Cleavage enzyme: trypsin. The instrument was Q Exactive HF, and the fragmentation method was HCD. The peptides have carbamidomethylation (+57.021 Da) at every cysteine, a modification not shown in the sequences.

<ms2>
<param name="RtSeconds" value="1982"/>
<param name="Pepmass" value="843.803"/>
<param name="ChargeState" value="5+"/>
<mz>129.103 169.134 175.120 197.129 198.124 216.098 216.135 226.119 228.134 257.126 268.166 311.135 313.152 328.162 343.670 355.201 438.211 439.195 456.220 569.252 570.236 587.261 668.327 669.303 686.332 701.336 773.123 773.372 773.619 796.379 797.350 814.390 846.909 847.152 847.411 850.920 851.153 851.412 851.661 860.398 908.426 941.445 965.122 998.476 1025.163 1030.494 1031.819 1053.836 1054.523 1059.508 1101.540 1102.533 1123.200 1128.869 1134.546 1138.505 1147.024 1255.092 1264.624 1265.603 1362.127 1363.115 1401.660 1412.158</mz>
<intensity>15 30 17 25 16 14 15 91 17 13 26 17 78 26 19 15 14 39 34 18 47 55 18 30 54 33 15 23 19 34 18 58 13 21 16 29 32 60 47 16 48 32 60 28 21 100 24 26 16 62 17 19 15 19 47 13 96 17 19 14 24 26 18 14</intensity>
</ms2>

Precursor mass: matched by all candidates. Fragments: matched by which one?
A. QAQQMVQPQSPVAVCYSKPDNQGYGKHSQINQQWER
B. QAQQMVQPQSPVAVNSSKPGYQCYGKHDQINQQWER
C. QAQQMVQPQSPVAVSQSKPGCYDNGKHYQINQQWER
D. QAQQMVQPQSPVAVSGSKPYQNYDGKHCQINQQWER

Pick C, QAQQMVQPQSPVAVSQSKPGCYDNGKHYQINQQWER. Matches (b and y ions) = 15 for A, 16 for B, 20 for C and 15 for D.

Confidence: firm, 99%
Fragment assignments:
169.13: internal-PV-28
175.12: y1
197.13: internal-PV
198.12: internal-QP-28
216.10: internal-QS
216.14: internal-SK
226.12: internal-QP
228.13: internal-VQ
257.13: internal-QQ
268.17: internal-PVA
311.14: b3-17
313.15: internal-PQS
328.16: b3
355.20: internal-SPVA
438.21: b4-18
439.20: b4-17
456.22: b4
569.25: b5-18
570.24: b5-17
587.26: b5
668.33: b6-18
669.30: b6-17
686.33: b6
701.34: y10^2
796.38: b7-18
814.39: b7
850.92: y13^2
860.40: y6
908.43: y14^2
941.45: y23^3
965.12: y24^3
1030.49: y26^3
1059.51: y27^3
1101.54: y8
1134.55: y29^3
1138.51: y18-17^2
1147.02: y18^2
1264.62: y9
1362.13: y22^2
1401.66: y10